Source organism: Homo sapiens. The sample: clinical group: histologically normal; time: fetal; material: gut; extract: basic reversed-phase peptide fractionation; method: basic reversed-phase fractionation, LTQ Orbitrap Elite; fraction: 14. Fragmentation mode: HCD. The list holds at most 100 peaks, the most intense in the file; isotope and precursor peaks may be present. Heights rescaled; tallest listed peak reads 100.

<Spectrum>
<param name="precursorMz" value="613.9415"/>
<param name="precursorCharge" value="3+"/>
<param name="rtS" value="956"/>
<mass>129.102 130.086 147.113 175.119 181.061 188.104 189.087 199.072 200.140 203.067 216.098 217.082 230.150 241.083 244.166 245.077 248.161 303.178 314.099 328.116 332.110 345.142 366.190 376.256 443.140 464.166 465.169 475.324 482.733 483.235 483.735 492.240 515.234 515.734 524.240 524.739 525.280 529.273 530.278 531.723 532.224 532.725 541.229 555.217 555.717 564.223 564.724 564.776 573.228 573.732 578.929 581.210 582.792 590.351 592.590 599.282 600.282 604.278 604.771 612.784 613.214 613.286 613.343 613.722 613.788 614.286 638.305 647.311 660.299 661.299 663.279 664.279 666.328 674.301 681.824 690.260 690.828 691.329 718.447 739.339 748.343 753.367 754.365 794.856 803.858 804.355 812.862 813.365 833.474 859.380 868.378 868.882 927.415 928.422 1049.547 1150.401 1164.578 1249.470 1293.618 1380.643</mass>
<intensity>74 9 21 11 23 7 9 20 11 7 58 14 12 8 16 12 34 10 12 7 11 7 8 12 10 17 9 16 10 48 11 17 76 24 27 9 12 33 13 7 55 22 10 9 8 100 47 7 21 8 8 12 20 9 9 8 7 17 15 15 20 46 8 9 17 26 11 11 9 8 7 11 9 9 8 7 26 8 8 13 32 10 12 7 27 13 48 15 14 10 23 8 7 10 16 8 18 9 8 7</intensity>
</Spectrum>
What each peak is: 147.113 is y1 +K, 248.161 is y2 +T, 376.256 is y3 +K, 475.324 is y4 +V, 590.351 is y5 +D, 718.447 is y6 +K, 833.474 is y7 +D, 1049.547 is y9 +SE, 525.280 is y9²⁺, 1164.578 is y10 +D, 582.792 is y10²⁺, 1293.618 is y11 +E, 647.311 is y11²⁺, 1380.643 is y12 +S, 690.828 is y12²⁺, 748.343 is y13²⁺ +D, 812.862 is y14²⁺ +E, 216.098 is b2 +SQ, 345.142 is b3 +E, 129.102 is y1-H2O, 130.086 is y1-NH3, 230.150 is y2-H2O, 638.305 is y11-H2O²⁺, 681.824 is y12-H2O²⁺, 739.339 is y13-H2O²⁺, 803.858 is y14-H2O²⁺, 868.378 is y15-NH3²⁺, 199.072 is b2-NH3, 328.116 is b3-NH3, 443.140 is b4-NH3, 188.104 is a2, 314.099 is int(EDS-H2O), 332.110 is int(EDS), 691.329 is y12²⁺ 13C, 804.355 is y14-H2O²⁺ 13C, 813.365 is y14²⁺ 13C, 868.882 is y15-NH3²⁺ 13C
Peptide: SQEDSEDSEDKDVKTK (firm)
PTMs: none; Molecular formula: C72H118N20O36; Monoisotopic mass: 1838.8018 Da; Cleavages seen: 13 of 15; Organism: Homo sapiens; Neutral mass: 1838.803 Da